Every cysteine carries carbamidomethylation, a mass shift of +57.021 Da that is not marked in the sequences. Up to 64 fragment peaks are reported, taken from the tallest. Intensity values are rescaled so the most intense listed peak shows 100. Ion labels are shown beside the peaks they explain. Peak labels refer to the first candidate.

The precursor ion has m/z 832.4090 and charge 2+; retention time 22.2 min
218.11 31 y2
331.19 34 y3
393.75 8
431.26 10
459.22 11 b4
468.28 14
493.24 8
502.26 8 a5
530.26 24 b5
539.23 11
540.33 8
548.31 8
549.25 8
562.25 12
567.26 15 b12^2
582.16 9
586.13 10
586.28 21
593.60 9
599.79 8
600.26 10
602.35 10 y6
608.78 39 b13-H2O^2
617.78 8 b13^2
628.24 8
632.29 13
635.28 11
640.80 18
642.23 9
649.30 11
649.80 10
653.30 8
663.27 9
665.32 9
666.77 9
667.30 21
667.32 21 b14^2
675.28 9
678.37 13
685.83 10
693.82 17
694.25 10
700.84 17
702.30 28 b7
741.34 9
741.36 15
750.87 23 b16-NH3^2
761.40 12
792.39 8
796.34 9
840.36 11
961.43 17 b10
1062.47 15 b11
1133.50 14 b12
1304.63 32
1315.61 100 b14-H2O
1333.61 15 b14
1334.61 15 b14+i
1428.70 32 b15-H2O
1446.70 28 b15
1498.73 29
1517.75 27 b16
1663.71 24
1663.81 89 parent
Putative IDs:
1. TNDKAGDGTTTATVLAQ (prob. 0.99)
Precursor error: -1.6 ppm
Share of listed intensity explained: 54%
Cleavages seen: 10 of 16
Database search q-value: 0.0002
Species: Caulobacter vibrioides
Peptide ends: one end was not made by the enzyme
Stretches of unproven order: T1-K4, G6-D7, G8-T10

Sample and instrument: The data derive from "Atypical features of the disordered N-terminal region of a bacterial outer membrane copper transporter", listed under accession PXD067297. The specimen is from Caulobacter vibrioides NA1000. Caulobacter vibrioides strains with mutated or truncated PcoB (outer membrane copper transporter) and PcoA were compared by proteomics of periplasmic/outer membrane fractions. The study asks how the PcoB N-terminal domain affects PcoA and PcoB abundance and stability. The peptides result from digestion with trypsin. For these measurements the instrument was timsTOF Pro.